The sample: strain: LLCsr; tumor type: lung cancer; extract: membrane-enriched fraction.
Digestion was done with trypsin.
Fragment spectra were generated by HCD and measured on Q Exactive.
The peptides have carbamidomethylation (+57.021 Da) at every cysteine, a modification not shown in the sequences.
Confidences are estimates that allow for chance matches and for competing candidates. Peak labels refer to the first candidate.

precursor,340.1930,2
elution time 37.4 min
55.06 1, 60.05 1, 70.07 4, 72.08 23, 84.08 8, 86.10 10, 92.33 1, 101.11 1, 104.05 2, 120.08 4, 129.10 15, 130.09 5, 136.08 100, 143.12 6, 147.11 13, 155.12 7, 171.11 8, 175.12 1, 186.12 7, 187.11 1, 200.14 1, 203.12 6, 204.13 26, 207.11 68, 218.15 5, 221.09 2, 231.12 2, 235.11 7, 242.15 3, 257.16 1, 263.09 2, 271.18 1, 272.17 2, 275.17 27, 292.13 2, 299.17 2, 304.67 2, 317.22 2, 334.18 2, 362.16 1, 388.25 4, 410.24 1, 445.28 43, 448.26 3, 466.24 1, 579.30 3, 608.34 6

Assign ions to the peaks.
y1+ +K at 147.11 | y2+ +G at 204.13 | y3+ +A at 275.17 | y4+ +L at 388.25 | y5+ +G at 445.28 | y6+ +Y at 608.34 | y6++ at 304.67 | b2+ +AY at 235.11 | b3+ +G at 292.13 | y1-H2O+ at 129.10 | y1-NH3+ at 130.09 | y2-H2O+ at 186.12 | y2-NH3+ at 187.11 | y3-H2O+ at 257.16 | a2+ at 207.11 | internal-GL-CO at 143.12 | internal-GL at 171.11 | internal-YG at 221.09 | internal-GLA at 242.15 | internal-GLAG at 299.17 | internal-YGL at 334.18 | immonium K-NH3 at 84.08 | immonium L/I at 86.10 | immonium K at 101.11 | immonium Y at 136.08

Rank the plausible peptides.
AYGLAGK
Probability: 0.99
Next best: -